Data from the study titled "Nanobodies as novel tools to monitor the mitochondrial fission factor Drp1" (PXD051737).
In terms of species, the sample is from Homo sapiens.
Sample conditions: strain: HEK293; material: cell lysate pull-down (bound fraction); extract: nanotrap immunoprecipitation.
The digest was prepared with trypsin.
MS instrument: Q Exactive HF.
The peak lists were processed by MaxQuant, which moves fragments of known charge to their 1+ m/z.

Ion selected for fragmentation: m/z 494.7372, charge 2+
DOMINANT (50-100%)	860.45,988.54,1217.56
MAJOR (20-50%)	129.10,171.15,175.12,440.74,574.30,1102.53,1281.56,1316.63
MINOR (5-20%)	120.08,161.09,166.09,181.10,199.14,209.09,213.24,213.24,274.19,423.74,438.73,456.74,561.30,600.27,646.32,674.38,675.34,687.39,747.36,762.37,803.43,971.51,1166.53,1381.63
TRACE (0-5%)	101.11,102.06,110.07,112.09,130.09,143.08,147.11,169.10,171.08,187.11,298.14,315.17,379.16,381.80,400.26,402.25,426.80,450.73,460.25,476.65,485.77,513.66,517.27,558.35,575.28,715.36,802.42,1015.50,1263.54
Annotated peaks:
175.12 → y1+ +R
402.25 → y3+ +NI
517.27 → y4+ +D
574.30 → y5+ +G
675.34 → y6+ +T
762.37 → y7+ +S
209.09 → b2-H2O+
102.06 → a1+
112.09 → R-NH3 immonium
Match: EPSTGDNIR, fairly confident, 90%
Elemental formula: C39H65N13O17
Precursor error: -2.3 ppm
Explained intensity: 11%
Bonds covered: 6 of 8
Protein: Small integral membrane protein 7 (SMIM7, Q9BQ49)
Species: Homo sapiens
Precursor neutral mass: 987.460 Da
Order not shown by the fragments: E1-P2, N7-I8